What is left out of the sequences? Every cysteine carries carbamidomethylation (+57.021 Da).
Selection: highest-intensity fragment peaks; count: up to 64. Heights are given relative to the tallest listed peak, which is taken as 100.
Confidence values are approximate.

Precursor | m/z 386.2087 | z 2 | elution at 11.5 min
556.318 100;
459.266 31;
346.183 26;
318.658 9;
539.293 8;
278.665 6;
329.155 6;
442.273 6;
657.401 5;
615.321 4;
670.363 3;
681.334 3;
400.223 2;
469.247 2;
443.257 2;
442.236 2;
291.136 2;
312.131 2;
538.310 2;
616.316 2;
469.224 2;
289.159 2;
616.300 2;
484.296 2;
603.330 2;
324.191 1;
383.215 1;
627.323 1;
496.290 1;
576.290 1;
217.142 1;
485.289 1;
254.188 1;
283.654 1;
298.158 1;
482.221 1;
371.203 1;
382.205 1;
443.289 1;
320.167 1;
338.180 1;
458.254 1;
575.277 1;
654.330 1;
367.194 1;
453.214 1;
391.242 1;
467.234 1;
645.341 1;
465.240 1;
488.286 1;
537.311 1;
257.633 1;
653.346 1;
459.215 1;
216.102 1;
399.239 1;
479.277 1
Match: TNPIGNR
Confidence: 0.99
Elemental formula: C31H54N12O11; Error: -0.8 ppm; Explained intensity: 69%; Bonds covered: 5 of 6; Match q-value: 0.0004; Precursor neutral mass: 770.403 Da; Residues the ladder does not order: N6-R7
Fragment ions: 278.67 y5 2+, 289.16 y2, 329.16 y3-NH3, 346.18 y3, 382.21 NPIG internal, 442.24 y4-NH3, 459.27 y4, 465.24 b5-H2O, 539.29 y5-NH3, 556.32 y5, 653.35 y6-NH3, 670.36 y6

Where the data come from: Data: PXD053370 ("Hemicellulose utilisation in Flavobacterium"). The sample was prepared from Flavobacterium sp. F52. Recorded for this sample: material: whole cells; medium: minimal A medium with glucose. Protein cleavage by trypsin. Data were collected on Orbitrap Fusion.